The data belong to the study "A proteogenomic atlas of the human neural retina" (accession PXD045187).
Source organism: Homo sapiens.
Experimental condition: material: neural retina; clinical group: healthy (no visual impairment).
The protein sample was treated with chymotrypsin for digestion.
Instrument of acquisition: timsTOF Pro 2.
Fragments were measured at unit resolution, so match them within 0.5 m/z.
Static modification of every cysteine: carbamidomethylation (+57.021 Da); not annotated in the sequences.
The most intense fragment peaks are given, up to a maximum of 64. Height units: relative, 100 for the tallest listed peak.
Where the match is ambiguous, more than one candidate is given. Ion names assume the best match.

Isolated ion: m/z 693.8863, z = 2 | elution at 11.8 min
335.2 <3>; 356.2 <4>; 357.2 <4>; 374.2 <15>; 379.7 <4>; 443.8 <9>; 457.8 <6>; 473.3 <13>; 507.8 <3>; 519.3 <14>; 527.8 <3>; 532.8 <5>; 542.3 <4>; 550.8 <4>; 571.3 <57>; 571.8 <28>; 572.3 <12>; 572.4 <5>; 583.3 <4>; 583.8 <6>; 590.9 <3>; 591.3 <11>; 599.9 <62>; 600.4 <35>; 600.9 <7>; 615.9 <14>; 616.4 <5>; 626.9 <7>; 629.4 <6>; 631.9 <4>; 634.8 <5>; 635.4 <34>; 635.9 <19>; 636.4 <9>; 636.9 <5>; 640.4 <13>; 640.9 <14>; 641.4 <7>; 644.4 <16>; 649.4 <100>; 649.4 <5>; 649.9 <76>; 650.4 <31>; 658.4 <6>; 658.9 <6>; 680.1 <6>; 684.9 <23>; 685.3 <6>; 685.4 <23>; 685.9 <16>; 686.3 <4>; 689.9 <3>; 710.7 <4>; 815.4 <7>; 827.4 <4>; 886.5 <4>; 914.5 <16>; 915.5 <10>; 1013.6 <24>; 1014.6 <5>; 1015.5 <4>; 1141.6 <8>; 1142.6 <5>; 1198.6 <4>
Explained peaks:
- y4-H2O, 356.2
- y4, 374.2
- y5 or b5, 473.3
- b11++, 571.3
- y6, 572.3
- b12++, 599.9
- y12++, 615.9
- y13-H2O++, 635.4
- y13++, 644.4
- b13++, 649.4
- prec-H2O++, 684.9
- b8, 815.4
- a9, 886.5
- y9 or b9, 914.5
- b10, 1013.6
- b10 iso1, 1014.6
- b11, 1141.6
- b11 iso1, 1142.6
- b12, 1198.6
Potential peptides:
1. VGSKTREGVVQGVA [0.99]
Elemental formula: C58H103N19O20
Precursor error: -3.3 ppm
Cleavages seen: 7 of 13
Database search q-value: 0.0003
Protein: Beta-synuclein (SNCB, Q16143)
Location: 40-53
Neutral mass: 1385.758 Da
Specificity: one end was not made by the enzyme
Order taken from the database: S3-G8